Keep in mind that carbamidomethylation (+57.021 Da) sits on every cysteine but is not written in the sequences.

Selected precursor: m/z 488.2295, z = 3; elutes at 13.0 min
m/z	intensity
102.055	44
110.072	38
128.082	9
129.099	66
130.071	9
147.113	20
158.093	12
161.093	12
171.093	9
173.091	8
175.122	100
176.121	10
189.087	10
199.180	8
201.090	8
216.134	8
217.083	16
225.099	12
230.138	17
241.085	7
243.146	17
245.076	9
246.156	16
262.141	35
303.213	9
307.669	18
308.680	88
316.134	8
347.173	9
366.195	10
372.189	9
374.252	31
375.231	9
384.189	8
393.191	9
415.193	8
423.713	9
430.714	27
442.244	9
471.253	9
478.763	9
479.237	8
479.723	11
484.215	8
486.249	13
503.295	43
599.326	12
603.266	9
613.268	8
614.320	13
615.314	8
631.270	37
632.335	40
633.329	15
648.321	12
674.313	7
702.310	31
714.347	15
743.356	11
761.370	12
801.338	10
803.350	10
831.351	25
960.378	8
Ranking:
- TDREEAEEEAKR (prob. 99%)
Modified residues: none; Theoretical neutral mass: 1461.6696 Da; Bond coverage: 8 of 11; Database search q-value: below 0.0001; Source protein: Choline binding protein A (cbpA, A0A0H2US50); Residues whose order the peaks leave open: T1-D2, R3-E5
Explained peaks: 102.055 [Imm-E], 158.093 [y1-NH3], 175.122 [y1], 189.087 [a2], 217.083 [b2], 243.146 [y4-H2O++], 303.213 [y2], 307.669 [y5-H2O++], 316.134 [b5++], 372.189 [y6-H2O++], 374.252 [y3], 415.193 [internal-REE], 484.215 [b4-H2O], 503.295 [y4], 613.268 [b5-H2O], 614.320 [y5-H2O], 615.314 [y5-NH3], 631.270 [b5], 632.335 [y5], 674.313 [a6], 702.310 [b6], 743.356 [y6-H2O], 761.370 [y6], 803.350 [a7], 831.351 [b7], 960.378 [b8]

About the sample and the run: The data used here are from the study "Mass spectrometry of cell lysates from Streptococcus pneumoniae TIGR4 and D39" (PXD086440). Organisms in this study: Streptococcus pneumoniae TIGR4 and Streptococcus pneumoniae D39. Conditions of this sample: strain: TIGR4; genotype: wild type; material: cell lysate; extract: size-exclusion fractions 4-5, >10 kDa, SDS-PAGE band. Peptides were generated by digestion with trypsin. MS/MS acquired on Q Exactive HF.